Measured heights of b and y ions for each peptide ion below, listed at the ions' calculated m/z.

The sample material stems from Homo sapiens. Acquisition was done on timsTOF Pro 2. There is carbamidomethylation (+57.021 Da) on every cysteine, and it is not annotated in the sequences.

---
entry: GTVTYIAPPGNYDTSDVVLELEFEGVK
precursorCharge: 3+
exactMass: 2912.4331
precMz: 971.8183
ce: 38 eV
mass_to_charge: [303.203,359.193,432.245,522.256,532.287,579.314,635.340,706.377,708.356,803.430,821.440,900.483,950.483,1056.013,1063.567,1104.539,1140.057,1162.635,1196.600,1261.704,1652.744]
RelativeIntensity: [65.3,81.6,54.1,61.2,92.9,50.0,45.9,73.5,35.7,32.6,62.3,56.1,21.4,35.7,40.8,100.0,49.0,44.9,58.2,57.1,39.8]
assignment: ["y3","b4","y4","b5","y9(2+)","y5","b6","b7","y6","b8","y7","b9","y8","y19(2+)","y9","y20(2+)","y21(2+)","y10","y22(2+)","y11","b16"]

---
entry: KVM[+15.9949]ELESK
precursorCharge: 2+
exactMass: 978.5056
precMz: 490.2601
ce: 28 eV
mass_to_charge: [234.145,363.187,375.206,476.271,504.249,605.314,617.333,746.375,752.349,833.407,851.418]
RelativeIntensity: [30.2,22.7,20.3,50.9,5.2,22.0,10.7,100.0,51.6,30.2,40.9]
assignment: ["y2","y3","b3","y4","b4","y5","b5","b6","y6","b7","y7"]

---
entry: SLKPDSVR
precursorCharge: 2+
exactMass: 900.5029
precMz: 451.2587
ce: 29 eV
mass_to_charge: [274.187,329.218,361.219,426.271,476.246,541.298,573.299,628.330,701.394,727.398,814.478]
RelativeIntensity: [1.0,0.6,9.6,0.4,5.5,0.7,100.0,1.9,18.0,0.5,1.0]
assignment: ["y2","b3","y3","b4","y4","b5","y5","b6","y6","b7","y7"]

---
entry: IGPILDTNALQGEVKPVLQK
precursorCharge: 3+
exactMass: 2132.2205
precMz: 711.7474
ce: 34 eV
mass_to_charge: [244.166,268.166,356.739,381.250,388.255,494.334,563.335,584.377,609.361,619.877,655.396,710.408,712.417,712.472,762.941,811.540,820.454,824.451,873.493,876.996,895.488,933.538,982.065,997.604,1008.572,1010.576,1125.663,1136.631,1238.747]
RelativeIntensity: [39.4,25.8,22.1,36.6,28.2,45.5,16.9,49.3,26.3,78.4,40.4,29.1,100.0,24.4,45.1,13.1,39.9,10.3,17.8,86.4,28.6,14.1,19.3,85.0,24.9,24.4,11.7,12.2,4.7]
assignment: ["y4(2+)","b3","y6(2+)","b4","y3","b5","y10(2+)","y5","b6","y11(2+)","y12(2+)","b7","y13(2+)","y6","y14(2+)","y7","y15(2+)","b8","b17(2+)","y16(2+)","b9","y17(2+)","y18(2+)","y9","b10","y19(2+)","y10","b11","y11"]

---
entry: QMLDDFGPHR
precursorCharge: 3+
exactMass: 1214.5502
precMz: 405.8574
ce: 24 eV
mass_to_charge: [205.119,233.630,307.164,312.178,364.677,409.231,422.191,466.252,478.733,488.217,603.244,613.320,728.347,843.374,956.458]
RelativeIntensity: [40.5,35.1,33.7,34.6,53.2,32.7,63.4,100.0,54.2,13.7,13.7,71.2,42.4,43.9,47.3]
assignment: ["y3(2+)","y4(2+)","y5(2+)","y2","y6(2+)","y3","y7(2+)","y4","y8(2+)","b4","b5","y5","y6","y7","y8"]

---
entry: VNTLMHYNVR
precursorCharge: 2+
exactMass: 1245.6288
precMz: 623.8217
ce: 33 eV
mass_to_charge: [214.119,274.187,315.166,388.230,428.250,551.294,559.291,688.353,696.350,819.393,859.413,932.477,973.456,1033.525,1072.524,1147.568]
RelativeIntensity: [15.7,12.9,35.4,15.4,33.5,60.5,23.5,100.0,19.4,87.2,14.7,17.6,9.7,32.0,3.8,9.7]
assignment: ["b2","y2","b3","y3","b4","y4","b5","y5","b6","y6","b7","y7","b8","y8","b9","y9"]

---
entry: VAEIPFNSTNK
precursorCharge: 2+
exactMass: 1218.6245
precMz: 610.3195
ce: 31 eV
mass_to_charge: [261.156,300.155,413.239,449.235,510.292,563.278,657.361,710.347,771.404,807.400,858.436,920.484,959.483,1049.526,1073.526,1120.563]
RelativeIntensity: [2.7,28.4,23.3,7.8,1.5,5.3,3.0,6.7,1.9,100.0,2.4,9.9,2.3,11.5,3.0,8.4]
assignment: ["y2","b3","b4","y4","b5","y5","b6","y6","b7","y7","b8","y8","b9","y9","b10","y10"]